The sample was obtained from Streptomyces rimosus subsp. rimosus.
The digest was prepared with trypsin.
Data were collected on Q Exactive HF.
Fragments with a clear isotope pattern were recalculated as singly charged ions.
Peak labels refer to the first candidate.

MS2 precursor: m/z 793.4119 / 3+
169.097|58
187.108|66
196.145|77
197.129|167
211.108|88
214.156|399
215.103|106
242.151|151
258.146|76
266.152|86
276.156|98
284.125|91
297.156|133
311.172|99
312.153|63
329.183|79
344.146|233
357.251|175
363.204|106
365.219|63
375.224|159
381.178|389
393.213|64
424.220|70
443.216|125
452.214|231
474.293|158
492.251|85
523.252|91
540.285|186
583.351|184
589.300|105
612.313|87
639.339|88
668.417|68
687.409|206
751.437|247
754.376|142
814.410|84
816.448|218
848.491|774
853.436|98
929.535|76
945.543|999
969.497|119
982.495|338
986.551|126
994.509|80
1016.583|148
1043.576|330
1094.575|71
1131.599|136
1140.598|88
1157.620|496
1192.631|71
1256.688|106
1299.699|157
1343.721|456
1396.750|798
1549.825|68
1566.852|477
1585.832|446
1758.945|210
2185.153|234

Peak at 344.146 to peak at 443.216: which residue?
Delta = 99.070; match: valine (V) (residue mass 99.068).

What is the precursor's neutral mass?
Applying (m/z − 1.00728) × 3 yields 2377.214 Da.

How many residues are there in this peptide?
23 residues.

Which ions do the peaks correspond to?
357.25 y3 +PIK, 583.35 y5 +PE, 751.44 y7 +PA, 848.49 y8 +P, 945.54 y9 +P, 1016.58 y10 +A, 1131.60 y11 +D, 1299.70 y13 +PA, 1396.75 y14 +P, 344.15 b3 +[+42.0106]-SVD, 443.22 b4 +V, 982.50 b9, 814.41 b16^2, 211.11 b2-18, 266.15 internal PPA, 284.13 internal PAD, 297.16 internal PAQ, 363.20 internal APPP, 381.18 internal PPAD, 452.21 internal PPADA, 492.25 internal PPAPE, 589.30 internal PPPAPE

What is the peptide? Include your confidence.
[+42.0106]-SVDVDKPAQPPADAPPPAPEPIK (prob. 0.99)

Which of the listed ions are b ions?
b3, b4, b9 and b16.

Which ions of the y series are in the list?
y3, y5, y7, y8, y9, y10, y11, y13 and y14.